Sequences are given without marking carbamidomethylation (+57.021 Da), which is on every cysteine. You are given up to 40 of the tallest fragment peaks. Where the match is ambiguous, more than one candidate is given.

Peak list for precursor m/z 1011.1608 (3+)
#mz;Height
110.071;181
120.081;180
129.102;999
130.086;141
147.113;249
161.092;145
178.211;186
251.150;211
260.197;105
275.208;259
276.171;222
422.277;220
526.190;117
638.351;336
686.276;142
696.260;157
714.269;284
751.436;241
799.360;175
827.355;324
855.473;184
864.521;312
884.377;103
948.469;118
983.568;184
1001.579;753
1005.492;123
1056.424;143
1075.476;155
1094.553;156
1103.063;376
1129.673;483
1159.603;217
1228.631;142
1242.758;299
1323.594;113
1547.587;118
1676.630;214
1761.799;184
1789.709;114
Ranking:
#1 STN(+0.98)GDTHLGGDNFDDEIIKHLISEFKK (confident)
Modifications: deamidation on N3
Mass error: +1.2 ppm
Matched intensity: 89%
Backbone bonds with an ion: 16 of 26
Observed mass: 3030.461 Da
Annotated peaks: 110.071 imm. H | 120.081 imm. F | 129.102 y1-18 | 130.086 y1-17 | 147.113 y1 | 161.092 a2 | 251.150 HL internal | 275.208 y2 | 276.171 FK internal | 422.277 y3 | 638.351 y5 | 686.276 a7 | 696.260 b7-18 | 714.269 b7 | 751.436 y6 | 799.360 a8 | 827.355 b8 | 864.521 y7 | 884.377 b9 | 948.469 y25(3+) | 983.568 y8-18 | 1001.579 y8 | 1005.492 precursor-17(3+) | 1056.424 b11 | 1075.476 b20-18(2+) | 1094.553 y19-17(2+) | 1103.063 y19(2+) | 1129.673 y9 | 1159.603 y20(2+) | 1242.758 y10 | 1547.587 b15 | 1676.630 b16 | 1789.709 b17

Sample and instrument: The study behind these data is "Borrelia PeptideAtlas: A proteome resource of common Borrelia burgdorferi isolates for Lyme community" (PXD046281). The biological source of the sample is Borreliella burgdorferi. Sample details: run type: fraction series; strain: B31-5A4; extract: total proteome, high pH reversed-phase fractionation; fraction: fraction 5.